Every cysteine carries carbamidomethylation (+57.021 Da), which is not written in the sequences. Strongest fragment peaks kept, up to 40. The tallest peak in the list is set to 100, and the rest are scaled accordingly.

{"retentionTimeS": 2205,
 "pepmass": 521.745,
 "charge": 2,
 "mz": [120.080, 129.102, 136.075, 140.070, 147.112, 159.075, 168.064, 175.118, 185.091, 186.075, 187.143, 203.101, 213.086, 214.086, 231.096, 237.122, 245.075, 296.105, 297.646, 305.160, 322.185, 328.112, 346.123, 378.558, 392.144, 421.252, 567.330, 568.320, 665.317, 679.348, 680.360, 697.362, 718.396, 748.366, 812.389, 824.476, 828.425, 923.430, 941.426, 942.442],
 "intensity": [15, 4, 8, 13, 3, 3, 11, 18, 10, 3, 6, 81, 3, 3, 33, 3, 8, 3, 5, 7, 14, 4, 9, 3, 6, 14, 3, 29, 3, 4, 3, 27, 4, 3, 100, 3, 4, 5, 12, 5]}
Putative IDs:
#1 TEDEFVFR (almost certain, 99%)
PTMs: none; Chemical formula: C47H67N11O16; Explained intensity: 77%; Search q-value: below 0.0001; Observed mass: 1041.475 Da; Order not fixed by the main ion series: none
Fragment ions:
m/z 175.118: y1
m/z 322.185: y2
m/z 421.252: y3
m/z 568.320: y4
m/z 697.362: y5
m/z 812.389: y6
m/z 941.426: y7
m/z 231.096: b2
m/z 346.123: b3
m/z 305.160: y2-NH3
m/z 679.348: y5-H2O
m/z 213.086: b2-H2O
m/z 328.112: b3-H2O
m/z 203.101: a2
m/z 245.075: internal ED
m/z 392.144: internal DEF
m/z 120.080: F immonium

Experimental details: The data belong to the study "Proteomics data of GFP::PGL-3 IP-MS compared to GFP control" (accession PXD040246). Organism: Caenorhabditis elegans. Sample conditions: material: embryos; treatment: heat stress (26 °C); extract: GFP-Trap immunoprecipitation. Digestion of the proteins employed trypsin. Instrument used: Orbitrap Exploris 480. Fragmentation used: HCD.